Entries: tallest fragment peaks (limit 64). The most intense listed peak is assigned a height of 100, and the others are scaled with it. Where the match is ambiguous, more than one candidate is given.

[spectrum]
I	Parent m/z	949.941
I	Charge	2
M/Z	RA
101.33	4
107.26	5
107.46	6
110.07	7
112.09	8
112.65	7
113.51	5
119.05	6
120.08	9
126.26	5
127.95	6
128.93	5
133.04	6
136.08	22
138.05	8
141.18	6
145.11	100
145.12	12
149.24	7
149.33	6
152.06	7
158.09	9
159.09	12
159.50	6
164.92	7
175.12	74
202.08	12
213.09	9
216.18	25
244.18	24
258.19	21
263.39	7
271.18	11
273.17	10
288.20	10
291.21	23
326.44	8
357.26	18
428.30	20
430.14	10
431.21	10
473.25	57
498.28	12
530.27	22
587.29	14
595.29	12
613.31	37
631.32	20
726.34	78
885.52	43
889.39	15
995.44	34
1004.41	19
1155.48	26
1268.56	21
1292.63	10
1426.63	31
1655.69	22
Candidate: (+144.10)-VNDGTIC(+57.02)GPDMFC(+57.02)LR [firm, 99%]
PTMs: an iTRAQ 4-plex tag on the N-terminus, carbamidomethylation on C7 and carbamidomethylation on C13; Molecular formula: C76[13C]3H127N22[15N]O25S3; Monoisotopic mass: 1897.8607 Da; Matched intensity: 64%; Cleavages seen: 10 of 14; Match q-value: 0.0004; Source protein: Disintegrin and metalloproteinase domain-containing protein 5 (Adam5, Q3TTE0); Location: 598-612; Observed mass: 1897.867 Da; Order taken from the database: N2-D3, G8-D10, F12-C13
Fragment ions:
imm(R-17): 112.09
imm(F): 120.08
imm(C(cam)): 133.04
intact tag: 145.11
y1-17: 158.09
y1: 175.12
internal PD: 213.09
a1: 216.18
b1: 244.18
y2-17: 271.18
y2: 288.20
internal C(+57.02)GPD: 430.14
y3-17: 431.21
b3: 473.25
b4: 530.27
y4: 595.29
b5-18: 613.31
b5: 631.32
y5: 726.34
y8: 995.44
y9: 1155.48
y10: 1268.56
y12: 1426.63
y14: 1655.69

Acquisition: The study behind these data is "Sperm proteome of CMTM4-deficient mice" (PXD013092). Organism: Mus musculus. Proteins were subjected to digestion with trypsin. The mass spectrometer was Q Exactive.